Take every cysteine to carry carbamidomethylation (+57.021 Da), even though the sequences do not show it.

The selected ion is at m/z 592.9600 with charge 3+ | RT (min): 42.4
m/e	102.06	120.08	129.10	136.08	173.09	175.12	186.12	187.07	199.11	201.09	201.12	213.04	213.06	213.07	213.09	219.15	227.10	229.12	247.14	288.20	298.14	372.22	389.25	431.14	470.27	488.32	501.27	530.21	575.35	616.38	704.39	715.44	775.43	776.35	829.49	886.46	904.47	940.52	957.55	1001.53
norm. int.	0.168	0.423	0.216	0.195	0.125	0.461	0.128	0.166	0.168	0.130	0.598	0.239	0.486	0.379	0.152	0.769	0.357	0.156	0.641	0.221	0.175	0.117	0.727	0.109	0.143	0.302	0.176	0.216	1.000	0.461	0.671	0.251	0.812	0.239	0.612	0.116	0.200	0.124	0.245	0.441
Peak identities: y1 = 175.12 | y2 = 288.20 | y3 = 389.25 | y4 = 488.32 | y5 = 575.35 | y6 = 704.39 | y7 = 775.43 | y8 = 904.47 | y9 = 1001.53 | y9^2 = 501.27 | b2 = 247.14 | b7 = 776.35 | y3-17 = 372.22 | y3-18^2 = 186.12 | y8-18 = 886.46 | a2 = 219.15 | int. EA-28 = 173.09 | int. GE = 187.07 | int. PE-28 = 199.11 | int. EA = 201.09 | int. VT = 201.12 | int. DP = 213.09 | int. PE = 227.10 | int. PEA = 298.14 | int. GEED = 431.14 | E immonium = 102.06 | F immonium = 120.08
Leading candidate: VFVGEEDPEAESVTLR
Estimated confidence: high
Calculated mass: 1775.8578 Da; Matched intensity: 72%; Cleavages seen: 10 of 15; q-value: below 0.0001; From protein: Fermitin family homolog 3 (FERMT3, Q86UX7); Species: Homo sapiens; Precursor neutral mass: 1775.858 Da; Order taken from the database: V1-F2, V3-D7

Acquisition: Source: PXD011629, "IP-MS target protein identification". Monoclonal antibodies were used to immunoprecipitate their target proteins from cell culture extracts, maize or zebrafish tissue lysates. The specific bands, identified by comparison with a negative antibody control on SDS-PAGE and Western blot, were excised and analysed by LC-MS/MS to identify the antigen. Experimental condition: material: SDS-PAGE gel band of immunoprecipitate; treatment: immunoprecipitation with monoclonal antibody; extract: antibody pull-down, in-gel digest. Cleaved with trypsin. Peptides were fragmented with HCD.